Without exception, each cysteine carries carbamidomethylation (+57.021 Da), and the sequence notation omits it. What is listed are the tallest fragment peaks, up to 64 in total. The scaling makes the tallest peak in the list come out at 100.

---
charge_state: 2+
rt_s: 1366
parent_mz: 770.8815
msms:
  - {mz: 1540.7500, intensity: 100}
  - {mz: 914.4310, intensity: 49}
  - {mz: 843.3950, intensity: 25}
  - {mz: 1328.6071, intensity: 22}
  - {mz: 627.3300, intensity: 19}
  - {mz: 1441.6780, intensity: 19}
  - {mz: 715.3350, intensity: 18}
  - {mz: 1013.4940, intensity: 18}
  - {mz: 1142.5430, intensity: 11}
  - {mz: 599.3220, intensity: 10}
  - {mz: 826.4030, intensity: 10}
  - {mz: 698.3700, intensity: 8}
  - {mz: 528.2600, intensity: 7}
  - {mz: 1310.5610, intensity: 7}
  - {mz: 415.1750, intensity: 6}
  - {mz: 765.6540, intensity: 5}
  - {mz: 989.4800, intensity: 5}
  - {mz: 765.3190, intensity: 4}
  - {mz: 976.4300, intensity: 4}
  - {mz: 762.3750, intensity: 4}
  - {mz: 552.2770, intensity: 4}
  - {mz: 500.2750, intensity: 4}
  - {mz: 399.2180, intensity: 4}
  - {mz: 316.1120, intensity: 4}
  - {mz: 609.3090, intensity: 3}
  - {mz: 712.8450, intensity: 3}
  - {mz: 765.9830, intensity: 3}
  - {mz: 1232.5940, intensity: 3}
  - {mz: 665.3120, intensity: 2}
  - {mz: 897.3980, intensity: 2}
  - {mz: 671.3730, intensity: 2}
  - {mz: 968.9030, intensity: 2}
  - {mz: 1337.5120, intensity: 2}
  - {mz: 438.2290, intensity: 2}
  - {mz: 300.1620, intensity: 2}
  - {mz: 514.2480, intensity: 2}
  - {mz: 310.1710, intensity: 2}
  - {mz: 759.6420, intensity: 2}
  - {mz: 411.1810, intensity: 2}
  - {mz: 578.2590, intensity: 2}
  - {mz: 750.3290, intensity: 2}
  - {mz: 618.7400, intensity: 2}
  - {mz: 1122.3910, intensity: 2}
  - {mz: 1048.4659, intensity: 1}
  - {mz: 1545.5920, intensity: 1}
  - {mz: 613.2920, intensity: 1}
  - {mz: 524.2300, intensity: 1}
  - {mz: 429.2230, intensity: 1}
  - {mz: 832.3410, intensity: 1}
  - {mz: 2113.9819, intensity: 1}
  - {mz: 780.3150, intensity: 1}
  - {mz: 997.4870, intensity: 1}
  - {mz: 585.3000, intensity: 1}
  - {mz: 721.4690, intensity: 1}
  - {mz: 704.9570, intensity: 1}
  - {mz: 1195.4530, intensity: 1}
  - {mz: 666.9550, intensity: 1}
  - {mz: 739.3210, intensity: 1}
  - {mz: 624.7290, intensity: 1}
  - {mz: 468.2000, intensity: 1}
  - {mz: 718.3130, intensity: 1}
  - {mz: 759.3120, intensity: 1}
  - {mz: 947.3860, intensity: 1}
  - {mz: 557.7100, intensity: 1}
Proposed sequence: VLGEEVAQYNGAYK
Probability: 99%
Mods: none | Theoretical neutral mass: 1539.7569 Da | Explained intensity: 76% | Bonds covered: 10 of 13 | Cleavage: one end was not made by the enzyme
Marked peaks:
| m/z | ion |
|---|---|
| 310.17 | y2 |
| 316.11 | internal GEE |
| 399.22 | b4 |
| 438.23 | y4 |
| 528.26 | b5 |
| 552.28 | y5 |
| 609.31 | b6-H2O |
| 627.33 | b6 |
| 698.37 | b7 |
| 712.85 | y13-NH3++ |
| 715.34 | y6 |
| 762.38 | parent-NH3++ |
| 843.40 | y7 |
| 897.40 | y8-NH3 |
| 914.43 | y8 |
| 989.48 | b9 |
| 1013.49 | y9 |
| 1142.54 | y10 |
| 1328.61 | y12 |
| 1441.68 | y13 |
| 1540.75 | parent |

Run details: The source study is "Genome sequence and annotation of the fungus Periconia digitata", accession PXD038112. The sample was sourced from Periconia digitata. Conditions of this sample: strain: Y3 (CNCM I-4278); material: mycelium. The digestion used trypsin. For these measurements the instrument was timsTOF Pro.